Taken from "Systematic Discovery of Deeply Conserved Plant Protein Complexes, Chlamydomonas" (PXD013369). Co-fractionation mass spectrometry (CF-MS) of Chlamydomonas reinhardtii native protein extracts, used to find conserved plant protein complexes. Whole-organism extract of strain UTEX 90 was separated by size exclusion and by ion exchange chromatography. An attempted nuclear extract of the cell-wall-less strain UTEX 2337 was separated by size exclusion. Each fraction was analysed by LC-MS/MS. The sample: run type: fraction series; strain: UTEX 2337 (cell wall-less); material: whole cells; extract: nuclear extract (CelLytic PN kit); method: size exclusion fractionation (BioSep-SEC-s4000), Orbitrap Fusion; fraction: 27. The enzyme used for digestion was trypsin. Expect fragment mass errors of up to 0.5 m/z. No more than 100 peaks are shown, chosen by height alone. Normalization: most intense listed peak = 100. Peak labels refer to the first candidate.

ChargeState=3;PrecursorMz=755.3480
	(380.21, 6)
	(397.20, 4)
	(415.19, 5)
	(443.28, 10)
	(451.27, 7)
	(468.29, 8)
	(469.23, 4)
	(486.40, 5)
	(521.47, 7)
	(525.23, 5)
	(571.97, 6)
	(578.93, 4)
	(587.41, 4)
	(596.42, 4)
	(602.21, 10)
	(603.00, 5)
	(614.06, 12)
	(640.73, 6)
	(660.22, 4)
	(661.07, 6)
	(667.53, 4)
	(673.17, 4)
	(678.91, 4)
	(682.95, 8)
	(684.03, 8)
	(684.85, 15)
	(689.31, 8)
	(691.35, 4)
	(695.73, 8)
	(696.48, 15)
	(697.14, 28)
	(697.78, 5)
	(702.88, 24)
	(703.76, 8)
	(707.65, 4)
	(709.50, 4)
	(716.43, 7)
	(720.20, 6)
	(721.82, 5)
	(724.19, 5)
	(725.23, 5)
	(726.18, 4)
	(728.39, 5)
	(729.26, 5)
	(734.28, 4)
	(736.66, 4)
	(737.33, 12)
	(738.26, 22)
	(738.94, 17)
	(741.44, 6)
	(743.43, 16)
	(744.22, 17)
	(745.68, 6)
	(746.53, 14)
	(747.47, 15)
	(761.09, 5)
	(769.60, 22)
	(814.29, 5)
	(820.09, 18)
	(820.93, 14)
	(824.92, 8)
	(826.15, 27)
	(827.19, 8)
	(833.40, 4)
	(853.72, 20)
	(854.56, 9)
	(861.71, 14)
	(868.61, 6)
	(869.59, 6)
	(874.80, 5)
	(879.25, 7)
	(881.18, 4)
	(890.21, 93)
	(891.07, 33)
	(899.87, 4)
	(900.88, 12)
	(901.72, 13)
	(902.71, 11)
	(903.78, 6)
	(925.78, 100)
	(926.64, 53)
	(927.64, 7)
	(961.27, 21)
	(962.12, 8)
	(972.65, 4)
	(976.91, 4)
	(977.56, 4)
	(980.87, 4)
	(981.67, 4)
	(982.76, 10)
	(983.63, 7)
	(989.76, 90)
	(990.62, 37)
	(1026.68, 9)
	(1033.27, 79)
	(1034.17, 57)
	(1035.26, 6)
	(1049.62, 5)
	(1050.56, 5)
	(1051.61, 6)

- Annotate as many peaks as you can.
  y12^2+ = 695.73, y20^3+ = 702.88, y13^2+ = 769.60, y14^2+ = 826.15, y7 = 833.40, y15^2+ = 861.71, y16^2+ = 890.21, y17^2+ = 925.78, y18^2+ or b11 = 961.27, y19^2+ = 989.76

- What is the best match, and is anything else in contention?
  TGQGAAGALFSFDAHTNNAEER
Confidence in the match: 99%

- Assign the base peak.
  m/z 925.78 is identified as y17^2+, representing the last 17 residues (AGALFSFDAHTNNAEER), charge 2+.

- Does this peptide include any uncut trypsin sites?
  The peptide contains none.

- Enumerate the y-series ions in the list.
  y7, y12, y13, y14, y15, y16, y17, y19 and y20.

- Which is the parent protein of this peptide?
  Uncharacterized protein (CHLRE_06g268450v5, A0A2K3DN52), residues 323 to 344.